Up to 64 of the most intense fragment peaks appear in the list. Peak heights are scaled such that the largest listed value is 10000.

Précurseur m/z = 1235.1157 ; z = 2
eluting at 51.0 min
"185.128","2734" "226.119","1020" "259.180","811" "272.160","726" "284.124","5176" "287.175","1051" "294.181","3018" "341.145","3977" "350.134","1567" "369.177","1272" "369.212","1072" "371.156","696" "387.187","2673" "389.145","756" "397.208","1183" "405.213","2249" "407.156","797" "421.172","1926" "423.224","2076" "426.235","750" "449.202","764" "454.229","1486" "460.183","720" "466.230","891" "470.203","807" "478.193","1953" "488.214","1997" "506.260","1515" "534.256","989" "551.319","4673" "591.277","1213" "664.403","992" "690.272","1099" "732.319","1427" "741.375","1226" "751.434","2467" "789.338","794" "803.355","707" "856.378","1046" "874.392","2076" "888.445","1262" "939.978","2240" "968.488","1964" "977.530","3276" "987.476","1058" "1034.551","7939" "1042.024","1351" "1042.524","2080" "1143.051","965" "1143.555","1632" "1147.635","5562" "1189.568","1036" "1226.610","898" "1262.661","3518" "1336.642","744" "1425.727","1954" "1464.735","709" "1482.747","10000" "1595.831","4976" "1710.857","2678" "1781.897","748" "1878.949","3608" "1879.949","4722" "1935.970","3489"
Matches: {"AISDFGPADIGYDIGPESIKEFK": "secure, 99%"}
Modifications: none; Elemental formula: C113H169N25O37; Matched intensity: 84%; Protein: Phosphoglycerate kinase (pgk, B5Y8I0); Taxon: Coprothermobacter proteolyticus
Peak assignments: 1482.747 y13+, 1034.551 y9+, 1147.635 y10+, 284.124 internal PAD, 1595.831 y14+, 1879.949 y17+ 13C, 551.319 y4+, 341.145 internal GPAD, 1878.949 y17+, 1262.661 y11+, 1935.970 y18+, 977.530 y8+, 294.181 y2+, 185.128 b2+, 1710.857 y15+, 387.187 b4+, 751.434 y6+, 405.213 y3-H2O+, 939.978 y17++, 1042.524 y19++ 13C, 423.224 y3+, 874.392 b9+, 968.488 y18++, 1425.727 y12+, 1143.555 y21++ 13C, 350.134 internal SDF, 506.260 a5+, 454.229 internal PADIG, 1042.024 y19++, 369.177 b4-H2O+, 591.277 b6+, 397.208 internal PADI, 987.476 b10+, 856.378 b9-H2O+, 226.119 internal GPA, 664.403 y5+, 534.256 b5+, 1143.051 y21++, 1226.610 prec-NH3++, 407.156 internal SDFG, 449.202 internal DIGY, 1781.897 y16+, 272.160 b3+, 1464.735 y13-H2O+, 371.156 internal GPES

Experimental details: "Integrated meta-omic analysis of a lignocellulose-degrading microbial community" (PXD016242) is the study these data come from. Conditions of this sample: organism: SEM1b microbial consortium (Ruminiclostridium thermocellum, Coprothermobacter proteolyticus, Methanothermobacter thermautotrophicus and others); material: cells from culture; medium: spruce cellulose medium; time: 23 h. Proteins were subjected to digestion with trypsin. Measured on Q Exactive (HCD).